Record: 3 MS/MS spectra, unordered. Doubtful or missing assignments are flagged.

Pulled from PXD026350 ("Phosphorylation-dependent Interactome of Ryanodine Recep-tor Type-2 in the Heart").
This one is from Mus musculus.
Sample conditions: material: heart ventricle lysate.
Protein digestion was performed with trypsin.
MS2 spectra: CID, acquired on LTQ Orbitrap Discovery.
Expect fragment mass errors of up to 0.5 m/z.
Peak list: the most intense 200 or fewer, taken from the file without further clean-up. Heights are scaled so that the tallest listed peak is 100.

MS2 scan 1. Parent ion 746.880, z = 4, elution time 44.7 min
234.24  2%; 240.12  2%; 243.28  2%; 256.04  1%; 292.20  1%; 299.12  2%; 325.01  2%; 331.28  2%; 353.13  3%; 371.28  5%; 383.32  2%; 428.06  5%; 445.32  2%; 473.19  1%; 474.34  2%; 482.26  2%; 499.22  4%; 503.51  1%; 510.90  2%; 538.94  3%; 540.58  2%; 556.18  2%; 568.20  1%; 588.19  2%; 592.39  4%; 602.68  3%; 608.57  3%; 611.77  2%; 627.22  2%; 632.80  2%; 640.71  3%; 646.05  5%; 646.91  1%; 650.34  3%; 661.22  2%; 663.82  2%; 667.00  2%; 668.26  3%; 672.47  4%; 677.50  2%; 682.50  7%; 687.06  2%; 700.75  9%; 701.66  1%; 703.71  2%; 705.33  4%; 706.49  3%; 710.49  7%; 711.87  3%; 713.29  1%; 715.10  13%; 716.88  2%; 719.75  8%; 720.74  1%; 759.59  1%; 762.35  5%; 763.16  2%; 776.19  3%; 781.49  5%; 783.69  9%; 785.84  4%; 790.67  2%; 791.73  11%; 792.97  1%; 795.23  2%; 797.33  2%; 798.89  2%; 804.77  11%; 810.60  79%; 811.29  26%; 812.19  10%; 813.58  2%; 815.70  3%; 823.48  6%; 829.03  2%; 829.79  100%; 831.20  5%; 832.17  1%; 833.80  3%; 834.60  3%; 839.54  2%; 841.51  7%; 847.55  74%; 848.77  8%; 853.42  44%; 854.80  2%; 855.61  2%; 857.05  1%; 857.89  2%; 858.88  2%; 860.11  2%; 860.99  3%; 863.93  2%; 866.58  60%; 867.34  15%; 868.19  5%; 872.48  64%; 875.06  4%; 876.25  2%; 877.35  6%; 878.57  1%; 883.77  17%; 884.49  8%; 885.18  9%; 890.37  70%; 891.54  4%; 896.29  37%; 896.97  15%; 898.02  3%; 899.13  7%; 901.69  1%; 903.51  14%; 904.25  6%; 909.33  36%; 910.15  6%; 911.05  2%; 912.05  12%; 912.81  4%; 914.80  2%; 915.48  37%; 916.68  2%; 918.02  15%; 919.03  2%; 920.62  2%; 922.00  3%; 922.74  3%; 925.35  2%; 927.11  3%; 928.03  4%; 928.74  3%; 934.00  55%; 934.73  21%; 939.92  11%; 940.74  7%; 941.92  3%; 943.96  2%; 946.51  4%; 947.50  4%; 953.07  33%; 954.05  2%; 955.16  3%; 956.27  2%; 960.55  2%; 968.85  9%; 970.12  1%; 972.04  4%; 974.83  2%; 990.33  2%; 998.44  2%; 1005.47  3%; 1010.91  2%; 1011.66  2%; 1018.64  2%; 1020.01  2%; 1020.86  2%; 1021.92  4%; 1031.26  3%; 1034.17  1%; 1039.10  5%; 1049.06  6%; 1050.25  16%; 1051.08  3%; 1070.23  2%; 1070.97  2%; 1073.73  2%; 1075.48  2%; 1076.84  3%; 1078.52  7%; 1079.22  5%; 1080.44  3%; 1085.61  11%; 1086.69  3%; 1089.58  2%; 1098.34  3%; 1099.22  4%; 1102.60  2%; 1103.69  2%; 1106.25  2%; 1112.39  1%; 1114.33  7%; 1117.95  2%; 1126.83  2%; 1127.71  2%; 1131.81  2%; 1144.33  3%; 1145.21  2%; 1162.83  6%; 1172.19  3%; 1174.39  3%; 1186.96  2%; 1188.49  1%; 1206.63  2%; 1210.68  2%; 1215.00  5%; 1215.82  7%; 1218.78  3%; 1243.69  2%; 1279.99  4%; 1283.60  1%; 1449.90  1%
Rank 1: unknown

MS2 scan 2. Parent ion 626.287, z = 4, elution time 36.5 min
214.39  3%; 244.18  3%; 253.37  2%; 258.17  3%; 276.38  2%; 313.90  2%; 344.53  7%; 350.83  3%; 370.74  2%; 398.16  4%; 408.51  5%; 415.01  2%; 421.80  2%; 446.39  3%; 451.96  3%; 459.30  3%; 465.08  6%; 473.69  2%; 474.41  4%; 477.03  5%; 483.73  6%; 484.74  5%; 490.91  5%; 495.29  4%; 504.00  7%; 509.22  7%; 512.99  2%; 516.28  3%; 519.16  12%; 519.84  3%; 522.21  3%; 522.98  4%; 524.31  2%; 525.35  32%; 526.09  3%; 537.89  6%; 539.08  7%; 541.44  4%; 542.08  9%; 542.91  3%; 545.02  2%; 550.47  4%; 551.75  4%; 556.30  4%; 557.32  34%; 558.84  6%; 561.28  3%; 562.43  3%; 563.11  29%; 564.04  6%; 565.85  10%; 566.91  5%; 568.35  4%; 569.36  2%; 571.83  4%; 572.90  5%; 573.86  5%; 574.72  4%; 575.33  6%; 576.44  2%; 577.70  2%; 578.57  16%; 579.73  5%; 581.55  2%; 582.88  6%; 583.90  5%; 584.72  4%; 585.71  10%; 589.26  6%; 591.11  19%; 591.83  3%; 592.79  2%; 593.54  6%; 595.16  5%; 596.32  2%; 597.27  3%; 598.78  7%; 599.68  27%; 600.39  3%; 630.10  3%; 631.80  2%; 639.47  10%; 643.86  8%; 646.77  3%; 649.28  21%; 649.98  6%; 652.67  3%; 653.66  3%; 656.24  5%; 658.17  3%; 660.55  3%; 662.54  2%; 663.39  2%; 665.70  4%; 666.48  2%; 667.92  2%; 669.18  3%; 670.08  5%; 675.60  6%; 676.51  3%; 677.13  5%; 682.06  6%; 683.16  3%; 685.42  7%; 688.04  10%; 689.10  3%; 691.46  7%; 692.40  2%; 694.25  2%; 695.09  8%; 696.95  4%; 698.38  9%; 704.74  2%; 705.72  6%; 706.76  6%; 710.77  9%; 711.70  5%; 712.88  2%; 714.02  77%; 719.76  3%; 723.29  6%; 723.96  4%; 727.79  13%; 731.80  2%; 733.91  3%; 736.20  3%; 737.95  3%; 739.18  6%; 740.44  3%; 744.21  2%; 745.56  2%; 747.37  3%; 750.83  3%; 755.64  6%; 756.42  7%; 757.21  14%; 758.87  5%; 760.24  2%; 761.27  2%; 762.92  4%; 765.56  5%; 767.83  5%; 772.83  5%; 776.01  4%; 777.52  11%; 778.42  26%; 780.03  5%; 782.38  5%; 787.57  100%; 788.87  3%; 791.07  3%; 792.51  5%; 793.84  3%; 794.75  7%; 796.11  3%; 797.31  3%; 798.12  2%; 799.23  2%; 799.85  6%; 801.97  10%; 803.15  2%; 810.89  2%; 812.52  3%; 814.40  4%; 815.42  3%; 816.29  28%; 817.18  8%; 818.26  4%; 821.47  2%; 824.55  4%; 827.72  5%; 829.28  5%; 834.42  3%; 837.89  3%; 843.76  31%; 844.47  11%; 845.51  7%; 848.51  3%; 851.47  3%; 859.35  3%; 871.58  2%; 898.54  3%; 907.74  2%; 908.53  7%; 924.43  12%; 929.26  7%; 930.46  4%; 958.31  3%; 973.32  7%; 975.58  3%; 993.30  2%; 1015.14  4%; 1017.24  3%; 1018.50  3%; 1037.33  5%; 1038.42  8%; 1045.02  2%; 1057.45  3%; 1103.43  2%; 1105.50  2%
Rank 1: VADEC[Carbamidomethyl]IQIM[Oxidation]GGMGFM[Dioxidation]KEPGVER [65%]; alternatively VADEC[Carbamidomethyl]IQIM[Oxidation]GGM[Dioxidation]GFMKEPGVER [20%]
The fragments leave the site open.
Annotation (best match): {"557.32": "y5", "814.40": "y7", "591.11": "y10++", "714.02": "y13++", "787.57": "y14++", "525.35": "y14+++", "843.76": "y15++", "801.97": "y21+++", "688.04": "b6", "816.29": "b7", "563.11": "y15+++ or y9++", "778.42": "y14-H2O++ or y20+++", "689.10": "b6 isotope", "817.18": "b7 isotope"}

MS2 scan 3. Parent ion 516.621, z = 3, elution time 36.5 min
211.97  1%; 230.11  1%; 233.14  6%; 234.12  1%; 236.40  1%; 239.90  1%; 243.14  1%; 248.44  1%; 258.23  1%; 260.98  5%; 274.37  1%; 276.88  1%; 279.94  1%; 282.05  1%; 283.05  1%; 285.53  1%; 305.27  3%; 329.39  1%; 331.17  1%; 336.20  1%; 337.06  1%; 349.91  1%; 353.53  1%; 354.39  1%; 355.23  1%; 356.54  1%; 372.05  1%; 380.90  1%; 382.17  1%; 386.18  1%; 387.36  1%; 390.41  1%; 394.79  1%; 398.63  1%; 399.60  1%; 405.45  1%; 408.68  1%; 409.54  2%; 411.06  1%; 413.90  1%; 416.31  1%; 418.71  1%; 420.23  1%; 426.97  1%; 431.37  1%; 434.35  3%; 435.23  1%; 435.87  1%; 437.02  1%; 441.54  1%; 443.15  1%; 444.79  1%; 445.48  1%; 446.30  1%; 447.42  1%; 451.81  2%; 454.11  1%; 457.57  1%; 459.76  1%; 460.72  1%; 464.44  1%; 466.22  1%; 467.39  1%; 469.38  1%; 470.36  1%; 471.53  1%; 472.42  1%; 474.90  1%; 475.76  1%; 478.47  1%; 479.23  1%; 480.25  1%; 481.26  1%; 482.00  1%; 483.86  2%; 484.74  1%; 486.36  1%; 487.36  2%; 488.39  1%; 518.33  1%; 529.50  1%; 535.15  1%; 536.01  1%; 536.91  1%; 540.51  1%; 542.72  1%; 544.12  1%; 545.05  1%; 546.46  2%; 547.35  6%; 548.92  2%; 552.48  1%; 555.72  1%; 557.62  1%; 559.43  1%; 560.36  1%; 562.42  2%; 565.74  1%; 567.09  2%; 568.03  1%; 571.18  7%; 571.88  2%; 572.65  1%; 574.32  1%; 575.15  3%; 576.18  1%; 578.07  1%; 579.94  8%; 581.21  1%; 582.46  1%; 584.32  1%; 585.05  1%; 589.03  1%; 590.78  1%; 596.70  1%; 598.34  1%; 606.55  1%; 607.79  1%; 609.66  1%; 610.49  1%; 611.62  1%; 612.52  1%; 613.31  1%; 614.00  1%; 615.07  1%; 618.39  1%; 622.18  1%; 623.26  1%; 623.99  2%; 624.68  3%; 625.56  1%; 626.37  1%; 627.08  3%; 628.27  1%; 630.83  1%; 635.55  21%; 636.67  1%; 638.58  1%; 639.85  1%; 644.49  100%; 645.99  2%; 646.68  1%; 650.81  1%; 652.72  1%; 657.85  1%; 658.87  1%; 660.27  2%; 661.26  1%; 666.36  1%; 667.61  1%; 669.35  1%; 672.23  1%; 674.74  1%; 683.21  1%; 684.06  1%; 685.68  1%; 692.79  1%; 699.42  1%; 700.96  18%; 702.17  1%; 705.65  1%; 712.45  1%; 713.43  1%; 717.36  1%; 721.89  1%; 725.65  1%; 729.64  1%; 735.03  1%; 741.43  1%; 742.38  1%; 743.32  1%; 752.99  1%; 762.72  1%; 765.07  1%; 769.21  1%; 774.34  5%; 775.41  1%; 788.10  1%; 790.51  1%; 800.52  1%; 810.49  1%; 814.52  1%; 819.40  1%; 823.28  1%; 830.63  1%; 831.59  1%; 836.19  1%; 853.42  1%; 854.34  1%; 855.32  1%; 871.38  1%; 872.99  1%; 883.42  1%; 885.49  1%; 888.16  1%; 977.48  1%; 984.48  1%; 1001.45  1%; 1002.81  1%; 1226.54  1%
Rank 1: FLEQQNKLLE[Carbamidomethyl]TK [65%]; alternatively FLEQQNKLLETK[Carbamidomethyl] [5%]
The fragments leave the site open.
Annotation (best match): {"434.35": "y3", "547.35": "y4", "579.94": "y9++", "644.49": "y10++", "700.96": "y11++", "260.98": "b2", "645.99": "b5", "635.55": "y10-H2O++", "233.14": "a2", "435.23": "y3 isotope"}